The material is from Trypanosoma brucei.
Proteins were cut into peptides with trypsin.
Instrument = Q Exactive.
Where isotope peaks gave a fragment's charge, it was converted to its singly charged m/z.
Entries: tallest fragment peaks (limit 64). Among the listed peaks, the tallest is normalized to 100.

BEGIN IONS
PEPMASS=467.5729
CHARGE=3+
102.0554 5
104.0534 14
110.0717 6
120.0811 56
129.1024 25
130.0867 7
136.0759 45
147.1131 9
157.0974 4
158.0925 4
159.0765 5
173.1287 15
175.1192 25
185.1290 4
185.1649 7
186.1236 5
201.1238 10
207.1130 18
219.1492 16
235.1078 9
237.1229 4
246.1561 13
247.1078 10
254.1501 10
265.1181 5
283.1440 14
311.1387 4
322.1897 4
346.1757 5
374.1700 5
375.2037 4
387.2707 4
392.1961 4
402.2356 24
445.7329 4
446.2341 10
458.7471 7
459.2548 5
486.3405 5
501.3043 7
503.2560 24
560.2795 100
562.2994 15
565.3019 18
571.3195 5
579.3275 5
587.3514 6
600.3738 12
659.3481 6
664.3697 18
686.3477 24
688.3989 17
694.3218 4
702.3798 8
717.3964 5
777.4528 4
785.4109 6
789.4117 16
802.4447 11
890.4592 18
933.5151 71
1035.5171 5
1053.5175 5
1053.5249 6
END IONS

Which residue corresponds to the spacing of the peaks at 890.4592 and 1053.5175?
Difference 163.0583, in line with tyrosine (Y) (residue mass 163.0633).

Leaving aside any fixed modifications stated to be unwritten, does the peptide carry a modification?
No reportable modification.

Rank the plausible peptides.
LSFYTSDGKPASK - 99%

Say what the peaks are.
  120.0811 immonium F
  129.1024 y1-H2O+
  130.0867 y1-NH3+
  136.0759 immonium Y
  147.1131 y1+
  173.1287 a2+
  201.1238 b2+
  402.2356 y4+
  445.7329 y9++
  587.3514 y6+
  702.3798 y7+
  789.4117 y8+
  890.4592 y9+
  1035.5171 y10-H2O+
  1053.5175 y10+

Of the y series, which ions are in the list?
y1, y4, y6, y7, y8, y9 and y10.

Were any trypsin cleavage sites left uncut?
No.

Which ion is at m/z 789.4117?
m/z 789.4117 = y8+; the last 8 residues (SDGKPASK), charge 1+.